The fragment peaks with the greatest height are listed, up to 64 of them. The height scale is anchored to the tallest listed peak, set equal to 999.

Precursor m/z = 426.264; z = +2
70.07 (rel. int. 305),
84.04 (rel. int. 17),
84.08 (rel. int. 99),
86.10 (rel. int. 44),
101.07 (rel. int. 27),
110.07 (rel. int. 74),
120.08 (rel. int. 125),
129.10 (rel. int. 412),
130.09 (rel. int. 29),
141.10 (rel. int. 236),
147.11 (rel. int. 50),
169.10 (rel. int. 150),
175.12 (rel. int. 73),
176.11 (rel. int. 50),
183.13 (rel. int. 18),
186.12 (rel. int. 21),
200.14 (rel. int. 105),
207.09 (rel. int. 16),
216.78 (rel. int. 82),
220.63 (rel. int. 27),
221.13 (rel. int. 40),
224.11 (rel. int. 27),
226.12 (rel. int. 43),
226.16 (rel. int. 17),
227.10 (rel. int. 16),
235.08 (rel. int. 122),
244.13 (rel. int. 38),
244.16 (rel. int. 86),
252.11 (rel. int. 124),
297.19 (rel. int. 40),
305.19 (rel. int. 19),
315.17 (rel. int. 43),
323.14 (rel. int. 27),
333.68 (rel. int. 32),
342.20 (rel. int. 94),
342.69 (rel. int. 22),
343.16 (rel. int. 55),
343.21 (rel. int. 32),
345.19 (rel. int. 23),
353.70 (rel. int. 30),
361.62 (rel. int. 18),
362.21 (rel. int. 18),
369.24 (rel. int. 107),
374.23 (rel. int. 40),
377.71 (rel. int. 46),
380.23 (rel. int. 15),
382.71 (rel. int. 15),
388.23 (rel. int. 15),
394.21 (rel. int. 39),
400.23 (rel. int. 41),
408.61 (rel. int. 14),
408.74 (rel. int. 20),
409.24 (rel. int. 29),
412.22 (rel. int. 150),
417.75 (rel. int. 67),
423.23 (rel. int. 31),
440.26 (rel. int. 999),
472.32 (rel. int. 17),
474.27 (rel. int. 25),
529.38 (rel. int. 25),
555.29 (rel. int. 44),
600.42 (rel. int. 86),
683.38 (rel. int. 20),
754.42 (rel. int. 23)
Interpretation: NHAIRIK
Match confidence: 98%
Modified residues: none
Bonds covered: 4 of 6
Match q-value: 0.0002
From protein: Cold shock domain-containing protein E1 (Csde1, Q91W50)
Position in protein: 405-411
Order not shown by the fragments: I4-I6
What each peak is: 147.11 = y1, 529.38 = y4, 600.42 = y5, 369.24 = y6++, 252.11 = b2, 323.14 = b3, 129.10 = y1-H2O, 130.09 = y1-NH3, 235.08 = b2-NH3, 224.11 = a2, 417.75 = precursor-NH3++, 84.08 = imm(K-NH3), 86.10 = imm(L/I), 110.07 = imm(H)

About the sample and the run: Source species: Mus musculus. Sample details: strain: NRAS-mutated mouse melanoma cells; material: cultured melanoma cells; medium: HAM F-12 with 10% fetal bovine serum; extract: anti-ARAF immunoprecipitation, on-bead tryptic digest. The peptides come from proteins digested with trypsin. MS2 spectra: HCD, acquired on Q Exactive HF-X.